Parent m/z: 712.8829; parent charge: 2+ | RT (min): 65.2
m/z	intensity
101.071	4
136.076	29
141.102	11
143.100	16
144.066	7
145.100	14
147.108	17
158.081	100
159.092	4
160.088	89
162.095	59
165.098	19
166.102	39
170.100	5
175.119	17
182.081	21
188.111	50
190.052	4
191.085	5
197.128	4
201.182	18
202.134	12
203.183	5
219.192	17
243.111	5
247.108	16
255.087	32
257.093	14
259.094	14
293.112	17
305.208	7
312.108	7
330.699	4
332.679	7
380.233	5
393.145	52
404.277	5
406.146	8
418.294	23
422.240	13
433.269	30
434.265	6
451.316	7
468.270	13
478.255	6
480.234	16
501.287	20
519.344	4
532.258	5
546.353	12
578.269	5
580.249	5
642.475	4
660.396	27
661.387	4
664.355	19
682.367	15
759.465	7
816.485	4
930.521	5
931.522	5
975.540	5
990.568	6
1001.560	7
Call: (+304.21)-QINVGNALEY (confident, 99%)
Formula: C56[13C]7H101N16[15N]O20 | Monoisotopic mass: 1423.7614 Da | Intensity explained: 16% | Protein: Collagen alpha-3(VI) chain (COL6A3, P12111) | Residues: 1309-1318 | Taxon: Homo sapiens | Measured neutral mass: 1423.751 Da | Specificity: one end was not made by the enzyme | Order not shown by the fragments: L8-E9
Annotated peaks: 101.071 Imm-Q, 136.076 Imm-Y, 182.081 y1, 293.112 y2-18, 433.269 b1, 546.353 b2, 660.396 b3, 759.465 b4, 816.485 b5, 930.521 b6, 931.522 b6 M+1, 1001.560 b7

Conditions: Organism of origin: Homo sapiens. Experimental condition: material: uterosacral ligament connective tissue. The protein sample was treated with trypsin for digestion. The spectra were recorded on Q Exactive.